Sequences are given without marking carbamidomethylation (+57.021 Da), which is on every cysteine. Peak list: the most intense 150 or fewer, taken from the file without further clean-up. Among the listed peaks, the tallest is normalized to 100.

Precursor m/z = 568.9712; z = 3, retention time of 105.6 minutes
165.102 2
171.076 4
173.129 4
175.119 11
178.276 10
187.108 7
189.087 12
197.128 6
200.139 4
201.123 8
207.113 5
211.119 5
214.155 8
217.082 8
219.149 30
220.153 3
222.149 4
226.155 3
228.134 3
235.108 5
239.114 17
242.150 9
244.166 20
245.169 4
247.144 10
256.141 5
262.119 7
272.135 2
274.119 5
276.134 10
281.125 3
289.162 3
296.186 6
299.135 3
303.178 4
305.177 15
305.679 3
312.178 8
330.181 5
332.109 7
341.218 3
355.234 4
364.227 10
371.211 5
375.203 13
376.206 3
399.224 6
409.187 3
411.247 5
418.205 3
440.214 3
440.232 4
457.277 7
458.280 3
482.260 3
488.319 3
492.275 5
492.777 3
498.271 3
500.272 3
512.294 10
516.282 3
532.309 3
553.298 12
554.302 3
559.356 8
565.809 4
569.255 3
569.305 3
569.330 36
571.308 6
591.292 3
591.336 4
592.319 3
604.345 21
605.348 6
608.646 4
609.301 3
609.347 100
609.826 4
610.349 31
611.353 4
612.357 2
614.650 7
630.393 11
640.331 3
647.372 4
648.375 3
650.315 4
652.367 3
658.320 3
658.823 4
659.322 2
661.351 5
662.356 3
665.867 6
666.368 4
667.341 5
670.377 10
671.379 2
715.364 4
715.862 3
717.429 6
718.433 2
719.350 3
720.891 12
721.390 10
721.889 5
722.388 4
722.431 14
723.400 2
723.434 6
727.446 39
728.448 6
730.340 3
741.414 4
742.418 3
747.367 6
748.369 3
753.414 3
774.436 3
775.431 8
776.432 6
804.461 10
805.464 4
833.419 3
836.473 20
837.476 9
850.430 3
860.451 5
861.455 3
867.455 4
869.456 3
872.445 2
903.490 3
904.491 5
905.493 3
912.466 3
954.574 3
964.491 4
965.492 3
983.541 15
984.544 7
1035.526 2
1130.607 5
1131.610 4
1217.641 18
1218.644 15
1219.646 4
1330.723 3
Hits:
1. [Acetyl]-DIKTAVACSLFGGVPK (70%)
2. DIK[Acetyl]TAVACSLFGGVPK (20%)
Same sequence; the site is what is uncertain.
Organism: Saccharomyces cerevisiae
Labelled peaks (first sequence):
604.345,y6
244.166,y2
553.298,b5-H2O
670.377,b6
804.461,y8
457.277,y5
605.348,y6 M+1
717.429,y7
571.308,b5
399.224,b3
371.211,b7++
741.414,b7
805.464,y8 M+1
964.491,y9
245.169,y2 M+1
774.436,y15++
554.302,b5-H2O M+1
652.367,b6-H2O
226.155,y2-H2O
742.418,b7 M+1
482.260,b4-H2O
500.272,b4
458.280,y5 M+1
965.492,y9 M+1
671.379,b6 M+1
1035.526,y10
718.433,y7 M+1

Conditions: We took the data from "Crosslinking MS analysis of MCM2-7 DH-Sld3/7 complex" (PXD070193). Material from Saccharomyces cerevisiae was analysed. Sample details: run type: fraction series; material: purified MCM2-7 double hexamer-Sld3/Sld7 protein complex; treatment: BS3 crosslinking; dose: 5 mM BS3; extract: tryptic peptides, size exclusion enriched crosslinked peptides; fraction: SEC fraction 9. The digestion used trypsin. The data come from Orbitrap Fusion Lumos.